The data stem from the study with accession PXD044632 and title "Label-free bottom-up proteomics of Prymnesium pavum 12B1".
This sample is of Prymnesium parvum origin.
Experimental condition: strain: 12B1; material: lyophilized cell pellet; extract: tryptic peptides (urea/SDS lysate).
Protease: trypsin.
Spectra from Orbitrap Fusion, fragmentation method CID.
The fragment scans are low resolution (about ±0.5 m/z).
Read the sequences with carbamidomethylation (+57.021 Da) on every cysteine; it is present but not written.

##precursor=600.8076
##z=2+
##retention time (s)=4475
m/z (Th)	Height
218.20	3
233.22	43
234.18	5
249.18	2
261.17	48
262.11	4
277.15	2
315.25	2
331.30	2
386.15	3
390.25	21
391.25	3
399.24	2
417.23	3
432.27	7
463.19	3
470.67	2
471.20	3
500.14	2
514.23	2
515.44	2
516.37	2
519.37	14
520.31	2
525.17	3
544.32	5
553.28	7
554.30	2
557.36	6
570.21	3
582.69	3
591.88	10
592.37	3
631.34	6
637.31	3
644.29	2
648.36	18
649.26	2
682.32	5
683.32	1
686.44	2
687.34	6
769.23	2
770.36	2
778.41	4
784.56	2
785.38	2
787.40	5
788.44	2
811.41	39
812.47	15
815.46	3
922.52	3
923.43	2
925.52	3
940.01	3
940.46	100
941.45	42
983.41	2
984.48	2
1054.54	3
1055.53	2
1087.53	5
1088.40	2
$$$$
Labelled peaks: [(218.20, "y2"), (233.22, "a2"), (261.17, "b2"), (331.30, "y3"), (390.25, "b3"), (391.25, "b3 13C"), (432.27, "y4"), (519.37, "y5"), (520.31, "y5 13C"), (544.32, "y9++"), (553.28, "b4"), (554.30, "b4 13C"), (591.88, "precursor-H2O++"), (631.34, "y6-NH3"), (648.36, "y6"), (649.26, "y6 13C"), (682.32, "b5"), (683.32, "b5 13C"), (769.23, "b6"), (811.41, "y7"), (812.47, "y7 13C"), (922.52, "y8-H2O"), (940.46, "y8"), (941.45, "y8 13C"), (983.41, "b8"), (1054.54, "b9"), (1055.53, "b9 13C"), (1087.53, "y9"), (1088.40, "y9 13C")]
Call: LFEYESTLAK (prob. 0.99)
Elemental formula: C56H85N11O18
Theoretical neutral mass: 1199.6074 Da
Error: -5.6 ppm
Explained intensity: 81%
Bonds covered: 9 of 9
Source protein: AAA domain-containing protein (AB1Y20_020639, A0AB34JVR8)
Location: 204-213
Protein's organism: Prymnesium parvum
Observed mass: 1199.601 Da